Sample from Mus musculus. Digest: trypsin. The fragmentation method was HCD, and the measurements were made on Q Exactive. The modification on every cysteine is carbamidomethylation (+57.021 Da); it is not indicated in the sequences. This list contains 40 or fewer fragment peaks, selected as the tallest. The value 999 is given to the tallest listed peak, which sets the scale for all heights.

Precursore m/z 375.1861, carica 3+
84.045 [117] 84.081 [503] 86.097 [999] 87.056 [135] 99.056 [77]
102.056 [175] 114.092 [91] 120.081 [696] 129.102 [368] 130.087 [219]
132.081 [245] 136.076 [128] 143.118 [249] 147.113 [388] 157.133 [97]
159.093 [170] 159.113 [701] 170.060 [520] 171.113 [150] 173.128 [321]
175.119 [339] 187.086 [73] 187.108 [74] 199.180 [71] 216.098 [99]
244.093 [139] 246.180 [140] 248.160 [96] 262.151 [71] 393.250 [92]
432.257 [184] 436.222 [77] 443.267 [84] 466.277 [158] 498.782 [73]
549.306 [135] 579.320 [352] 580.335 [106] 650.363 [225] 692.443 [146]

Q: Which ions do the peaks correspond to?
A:
| m/z | ion |
|---|---|
| 147.113 | y1+ +K |
| 246.180 | y2+ +V |
| 393.250 | y3+ +F |
| 579.320 | y5+ +GE |
| 129.102 | y1-H2O+ |
| 130.087 | y1-NH3+ |
| 84.045 | imm E-H2O |
| 84.081 | imm K-NH3 |
| 102.056 | imm E |
| 120.081 | imm F |
| 159.093 | imm W |

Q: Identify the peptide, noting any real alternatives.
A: {"WKDDGEFVK": "99%"}

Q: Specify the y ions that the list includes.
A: y1, y2, y3 and y5.

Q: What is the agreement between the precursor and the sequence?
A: The calculated m/z comes out at 375.1855, for an error of +1.7 ppm.

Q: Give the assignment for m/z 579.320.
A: m/z 579.320 is y5+: the last 5 residues (GEFVK), charge 1+.